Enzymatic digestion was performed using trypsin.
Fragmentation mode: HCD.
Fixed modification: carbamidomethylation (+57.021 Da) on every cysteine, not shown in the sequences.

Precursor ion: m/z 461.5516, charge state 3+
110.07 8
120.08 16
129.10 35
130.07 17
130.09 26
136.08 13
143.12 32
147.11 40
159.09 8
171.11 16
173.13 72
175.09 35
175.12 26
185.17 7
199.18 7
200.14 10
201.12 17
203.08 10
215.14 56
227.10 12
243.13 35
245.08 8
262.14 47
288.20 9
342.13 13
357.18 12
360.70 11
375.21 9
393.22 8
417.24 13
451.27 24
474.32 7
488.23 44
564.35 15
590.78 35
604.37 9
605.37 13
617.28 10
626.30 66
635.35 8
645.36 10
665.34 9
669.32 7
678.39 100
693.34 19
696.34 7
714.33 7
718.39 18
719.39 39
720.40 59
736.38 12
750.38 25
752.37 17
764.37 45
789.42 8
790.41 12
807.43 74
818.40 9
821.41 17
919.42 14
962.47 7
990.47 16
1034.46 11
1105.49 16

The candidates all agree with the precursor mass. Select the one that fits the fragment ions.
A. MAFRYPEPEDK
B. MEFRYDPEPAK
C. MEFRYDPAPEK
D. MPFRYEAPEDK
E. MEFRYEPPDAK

Chosen: A (MAFRYPEPEDK). b and y ion matches: 8 for A, 2 for B, 2 for C, 4 for D and 2 for E.

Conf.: secure, 99%
Fragment ions: 120.08 immonium F, 129.10 y1-H2O, 130.09 y1-NH3, 136.08 immonium Y, 147.11 y1, 175.09 a2, 203.08 b2, 262.14 y2, 342.13 internal PED, 375.21 internal AFR, 488.23 y4, 590.78 y9++, 626.30 y10++, 669.32 b5, 714.33 y6